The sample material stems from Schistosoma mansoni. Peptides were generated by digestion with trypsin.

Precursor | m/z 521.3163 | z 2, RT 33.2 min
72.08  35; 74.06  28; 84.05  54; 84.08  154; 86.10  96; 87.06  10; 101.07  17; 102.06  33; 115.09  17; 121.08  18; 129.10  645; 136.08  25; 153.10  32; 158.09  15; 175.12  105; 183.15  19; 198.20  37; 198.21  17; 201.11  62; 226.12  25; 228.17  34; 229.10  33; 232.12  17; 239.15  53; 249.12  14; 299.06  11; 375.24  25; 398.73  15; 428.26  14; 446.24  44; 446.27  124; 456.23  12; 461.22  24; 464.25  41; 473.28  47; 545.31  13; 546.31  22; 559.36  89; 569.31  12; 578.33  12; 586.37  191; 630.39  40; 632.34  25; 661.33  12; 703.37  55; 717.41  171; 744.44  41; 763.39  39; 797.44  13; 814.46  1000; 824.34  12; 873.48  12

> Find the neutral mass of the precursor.
That works out to 1040.618 Da: (m/z − 1.00728) × 2.

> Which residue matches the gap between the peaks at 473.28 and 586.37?
The observed gap, 113.09, agrees with the residue mass of leucine or isoleucine (L/I), 113.08.

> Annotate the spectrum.
175.12 = y1 | 473.28 = y4 | 586.37 = y5 | 717.41 = y6 | 814.46 = y7 | 228.17 = b2 | 158.09 = y1-NH3 | 797.44 = y7-NH3 | 201.11 = internal PM-CO | 229.10 = internal PM | 456.23 = internal PMLN | 569.31 = internal PMLNI | 72.08 = V immonium | 84.08 = K-NH3 immonium | 86.10 = L/I immonium | 87.06 = N immonium

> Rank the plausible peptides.
1. VKPMLNIAR 99%
Probably co-isolated: KAYTPQENALATVR, charge 3, m/z 521.28; its peaks: 375.24 = y3 | 446.27 = y4 | 464.25 = b4 | 559.36 = y5 | 630.39 = y6 | 744.44 = y7 | 873.48 = y8